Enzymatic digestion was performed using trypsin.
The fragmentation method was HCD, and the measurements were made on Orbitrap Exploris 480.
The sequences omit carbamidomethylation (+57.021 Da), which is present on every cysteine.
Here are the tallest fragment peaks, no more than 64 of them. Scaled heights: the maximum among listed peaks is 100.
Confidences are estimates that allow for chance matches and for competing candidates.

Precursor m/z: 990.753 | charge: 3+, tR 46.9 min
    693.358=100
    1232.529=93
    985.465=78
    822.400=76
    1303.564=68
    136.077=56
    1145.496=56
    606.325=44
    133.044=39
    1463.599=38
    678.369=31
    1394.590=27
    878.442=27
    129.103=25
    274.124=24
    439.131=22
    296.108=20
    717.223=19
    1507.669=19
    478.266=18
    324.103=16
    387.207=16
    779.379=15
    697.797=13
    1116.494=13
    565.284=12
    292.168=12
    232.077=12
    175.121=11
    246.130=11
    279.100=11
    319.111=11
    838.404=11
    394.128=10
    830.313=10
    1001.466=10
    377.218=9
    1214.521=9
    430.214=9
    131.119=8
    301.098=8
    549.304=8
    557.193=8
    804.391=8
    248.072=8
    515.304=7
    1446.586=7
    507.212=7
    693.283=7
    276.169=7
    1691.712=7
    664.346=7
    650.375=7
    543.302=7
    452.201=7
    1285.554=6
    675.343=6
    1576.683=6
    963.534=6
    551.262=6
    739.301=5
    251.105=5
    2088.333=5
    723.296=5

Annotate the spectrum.
175.121 [y(1)], 276.169 [y(2)], 377.218 [y(3)], 478.266 [y(4)], 549.304 [y(5)], 606.325 [y(6)], 693.358 [y(7)], 822.400 [y(8)], 985.465 [y(9)], 1145.496 [y(10)], 1232.529 [y(11)], 1303.564 [y(12)], 1463.599 [y(13)], 1576.683 [y(14)], 1691.712 [y(15)], 292.168 [b(2)], 452.201 [b(3)], 565.284 [b(4)], 678.369 [b(5)], 838.404 [b(6)], 1001.466 [b(7)], 1116.494 [b(8)], 1394.590 [b(10)], 697.797 [b(10)^2+], 1507.669 [b(11)], 675.343 [y(7)-H2O], 804.391 [y(8)-H2O], 1214.521 [y(11)-H2O], 1285.554 [y(12)-H2O], 1446.586 [y(13)-NH3], 723.296 [y(13)-H2O^2+], 650.375 [a(5)], 232.077 [CA internal], 246.130 [CL-CO internal], 248.072 [SC internal], 251.105 [YD-CO internal], 274.124 [CL internal], 279.100 [YD internal], 296.108 [CY-CO internal], 301.098 [CAS-H2O internal], 319.111 [CAS internal], 324.103 [CY internal], 387.207 [CLI internal], 394.128 [DYD internal], 439.131 [CYD internal], 507.212 [DYDL internal], 515.304 [KCLI internal], 557.193 [YDYD internal], 133.044 [imm C(cam)], 136.077 [imm Y]

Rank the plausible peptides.
* YKCLICYDYDLCASCYESGATTTR 99%

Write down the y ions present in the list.
y1, y2, y3, y4, y5, y6, y7, y8, y9, y10, y11, y12, y13, y14 and y15.